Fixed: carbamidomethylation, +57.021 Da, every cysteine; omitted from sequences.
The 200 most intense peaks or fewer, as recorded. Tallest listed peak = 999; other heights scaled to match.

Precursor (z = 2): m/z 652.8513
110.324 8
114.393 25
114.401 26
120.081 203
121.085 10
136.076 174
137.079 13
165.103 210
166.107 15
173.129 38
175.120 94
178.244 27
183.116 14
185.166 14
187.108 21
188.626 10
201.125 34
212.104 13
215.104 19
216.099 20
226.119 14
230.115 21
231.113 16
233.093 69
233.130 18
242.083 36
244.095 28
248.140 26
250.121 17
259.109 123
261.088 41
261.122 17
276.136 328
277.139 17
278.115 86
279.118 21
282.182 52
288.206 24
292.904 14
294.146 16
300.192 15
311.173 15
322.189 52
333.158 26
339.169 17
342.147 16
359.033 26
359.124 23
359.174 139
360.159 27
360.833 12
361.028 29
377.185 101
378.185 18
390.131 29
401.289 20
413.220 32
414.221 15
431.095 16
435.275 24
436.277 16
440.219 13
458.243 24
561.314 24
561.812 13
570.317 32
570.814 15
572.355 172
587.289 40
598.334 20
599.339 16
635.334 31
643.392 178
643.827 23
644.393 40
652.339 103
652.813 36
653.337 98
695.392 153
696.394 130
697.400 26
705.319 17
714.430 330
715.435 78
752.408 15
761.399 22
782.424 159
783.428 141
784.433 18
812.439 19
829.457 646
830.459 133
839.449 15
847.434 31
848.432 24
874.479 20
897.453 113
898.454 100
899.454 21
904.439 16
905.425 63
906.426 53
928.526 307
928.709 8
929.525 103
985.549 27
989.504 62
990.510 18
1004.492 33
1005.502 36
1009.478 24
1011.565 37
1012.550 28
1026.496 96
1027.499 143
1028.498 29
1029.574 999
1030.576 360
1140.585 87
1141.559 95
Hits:
1. FQTVDAAGNLIR	confident, 99%
Calculated monoisotopic mass: 1303.6884 Da
Error: -0.3 ppm
Matched intensity: 57%
Cleavages seen: 9 of 11
Protein: CUB-like domain-containing protein (dod-17, O45667)
Measured neutral mass: 1303.688 Da
Stretches of unproven order: F1-Q2, G8-N9
Fragment ions: 1029.574 y(10); 829.457 y(8); 1030.576 y(10) 13C; 714.430 y(7); 276.136 b(2); 928.526 y(9); 120.081 F immonium; 643.392 y(6); 572.355 y(5); 359.174 b(3)-H2O; 830.459 y(8) 13C; 259.109 b(2)-NH3; 929.525 y(9) 13C; 377.185 b(3); 175.120 y(1); 715.435 y(7) 13C; 644.393 y(6) 13C; 173.129 internal TV-CO; 1011.565 y(10)-H2O; 201.125 internal TV; 570.317 y(11)-H2O²⁺; 1012.550 y(10)-NH3; 360.159 b(3)-NH3; 248.140 a(2); 288.206 y(2); 458.243 b(4)-H2O; 187.108 internal VD-CO; 230.115 internal QT; 401.289 y(3); 215.104 internal VD; 378.185 b(3) 13C; 277.139 b(2) 13C; 570.814 y(11)-H2O²⁺ 13C; 212.104 internal QT-H2O; 121.085 F immonium 13C
Probably co-isolated: YNEDSPYLFR/2 at m/z 652.30, with 278.115 b(2); 322.189 y(2); 435.275 y(3); 598.334 y(4); 695.392 y(5); 782.424 y(6); 897.453 y(7); 1026.496 y(8)

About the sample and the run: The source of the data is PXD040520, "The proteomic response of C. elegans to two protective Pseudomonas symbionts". Sample from Caenorhabditis elegans. Sample conditions: material: whole body; genotype: wild type; treatment: Pseudomonas lurida MYb11; time: 12 h post L4 (young adult); medium: peptone-free medium plates. Digestion enzyme: trypsin. The instrument was Orbitrap Fusion Lumos, and the fragmentation method was HCD.